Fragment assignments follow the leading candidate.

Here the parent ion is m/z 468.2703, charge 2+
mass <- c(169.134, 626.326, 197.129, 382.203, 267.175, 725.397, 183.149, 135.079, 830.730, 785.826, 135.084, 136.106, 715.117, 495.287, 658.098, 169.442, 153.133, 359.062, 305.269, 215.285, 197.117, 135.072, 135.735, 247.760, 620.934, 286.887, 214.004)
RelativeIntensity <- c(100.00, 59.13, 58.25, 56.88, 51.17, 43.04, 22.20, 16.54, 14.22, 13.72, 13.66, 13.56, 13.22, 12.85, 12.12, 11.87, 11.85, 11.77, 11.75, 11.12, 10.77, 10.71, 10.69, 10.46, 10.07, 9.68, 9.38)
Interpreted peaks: 136.106 = y1-NH3, 153.133 = y1, 169.134 = PV-CO internal, 183.149 = a2, 197.129 = PV internal, 267.175 = y3, 382.203 = y4, 495.287 = y5, 626.326 = y6, 725.397 = y7
Peptide: LPVMLDGGK(+6.02)
Probability: 0.99
Molecular formula: C35[13C]6H72N10O12S | Theoretical neutral mass: 934.5253 Da | Precursor error: +0.8 ppm | Intensity explained: 68% | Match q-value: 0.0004 | Protein match: Mucin-2 (Fcgbp, E9Q9C6) | Residues: 922-930 | Taxon: Mus musculus | Neutral mass: 934.526 Da

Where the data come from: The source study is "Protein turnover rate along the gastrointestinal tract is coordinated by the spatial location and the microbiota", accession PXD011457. Sample organism: Mus musculus. Sample details: treatment: germ-free. The proteins were cleaved with trypsin. How were the ions fragmented? By HCD.